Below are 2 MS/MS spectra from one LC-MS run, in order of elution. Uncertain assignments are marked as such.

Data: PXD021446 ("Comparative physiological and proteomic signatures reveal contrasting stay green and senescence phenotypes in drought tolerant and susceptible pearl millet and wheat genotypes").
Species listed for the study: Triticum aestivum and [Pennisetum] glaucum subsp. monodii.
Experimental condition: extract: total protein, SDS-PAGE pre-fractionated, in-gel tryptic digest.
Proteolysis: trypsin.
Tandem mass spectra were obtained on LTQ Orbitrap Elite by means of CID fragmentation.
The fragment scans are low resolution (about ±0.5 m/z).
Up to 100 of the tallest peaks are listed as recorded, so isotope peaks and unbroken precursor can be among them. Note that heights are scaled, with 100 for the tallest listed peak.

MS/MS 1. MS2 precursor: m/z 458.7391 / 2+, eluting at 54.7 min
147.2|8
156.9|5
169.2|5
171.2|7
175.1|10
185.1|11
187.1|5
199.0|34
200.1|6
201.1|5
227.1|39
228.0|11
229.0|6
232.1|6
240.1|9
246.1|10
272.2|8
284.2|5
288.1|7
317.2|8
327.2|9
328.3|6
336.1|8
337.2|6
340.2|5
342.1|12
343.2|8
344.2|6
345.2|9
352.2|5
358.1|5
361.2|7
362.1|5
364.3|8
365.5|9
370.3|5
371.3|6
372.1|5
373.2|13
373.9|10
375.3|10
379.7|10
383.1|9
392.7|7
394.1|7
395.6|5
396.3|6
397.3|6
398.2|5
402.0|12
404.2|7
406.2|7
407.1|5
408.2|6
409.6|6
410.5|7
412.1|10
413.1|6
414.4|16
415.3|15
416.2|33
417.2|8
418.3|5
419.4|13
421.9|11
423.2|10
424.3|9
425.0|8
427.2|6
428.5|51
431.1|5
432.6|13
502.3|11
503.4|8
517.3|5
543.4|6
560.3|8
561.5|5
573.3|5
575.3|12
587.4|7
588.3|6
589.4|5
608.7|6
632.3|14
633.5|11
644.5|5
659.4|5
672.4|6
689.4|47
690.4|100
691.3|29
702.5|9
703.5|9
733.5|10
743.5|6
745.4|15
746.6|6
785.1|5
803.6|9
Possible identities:
1. [Acetyl]-AGGGEEKVK, probability 70%
Matched peaks: 689.4 is y6, 632.3 is y5, 246.1 is y2, 803.6 is y8, 345.2 is y6(2+), 147.2 is y1

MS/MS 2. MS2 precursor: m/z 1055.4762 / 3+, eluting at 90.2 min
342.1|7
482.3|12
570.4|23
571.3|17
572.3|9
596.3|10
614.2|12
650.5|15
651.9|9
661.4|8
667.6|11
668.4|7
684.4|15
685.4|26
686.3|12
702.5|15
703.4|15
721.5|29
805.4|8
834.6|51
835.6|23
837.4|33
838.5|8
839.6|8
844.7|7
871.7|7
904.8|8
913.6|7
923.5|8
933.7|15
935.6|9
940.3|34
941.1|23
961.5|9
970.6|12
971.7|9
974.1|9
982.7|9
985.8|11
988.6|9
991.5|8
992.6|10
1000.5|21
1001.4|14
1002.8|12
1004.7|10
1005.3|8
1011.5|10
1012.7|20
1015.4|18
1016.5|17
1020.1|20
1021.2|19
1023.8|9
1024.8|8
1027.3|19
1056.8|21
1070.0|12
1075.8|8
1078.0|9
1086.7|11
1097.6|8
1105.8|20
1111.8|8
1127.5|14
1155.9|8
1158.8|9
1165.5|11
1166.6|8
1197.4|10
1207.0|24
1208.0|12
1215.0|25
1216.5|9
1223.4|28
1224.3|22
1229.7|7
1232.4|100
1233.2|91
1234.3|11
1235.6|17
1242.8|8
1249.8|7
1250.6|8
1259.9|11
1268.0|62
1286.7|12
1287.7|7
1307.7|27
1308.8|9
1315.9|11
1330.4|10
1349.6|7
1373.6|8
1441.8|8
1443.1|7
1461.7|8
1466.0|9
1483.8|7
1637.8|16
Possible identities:
1. SGGDNSLAPLDTGTPNGFDNAYYTNLM[Oxidation]SQK, probability 90%
Modifications: oxidation on M27
Share of listed intensity explained: 30%
Matched peaks: 1232.4 is y22(2+), 1268.0 is y23(2+), 834.6 is y14(2+), 940.3 is y16(2+), 837.4 is y7, 685.4 is b8-NH3, 1215.0 is b24(2+), 1000.5 is y8, 1027.3 is b11, 1127.5 is y20(2+), 686.3 is b8-NH3+i, 614.2 is b7-NH3, 1070.0 is y19(2+), 1286.7 is b14, 992.6 is b21-H2O(2+), 1216.5 is y10-H2O, 838.5 is y7+i, 1287.7 is b14+i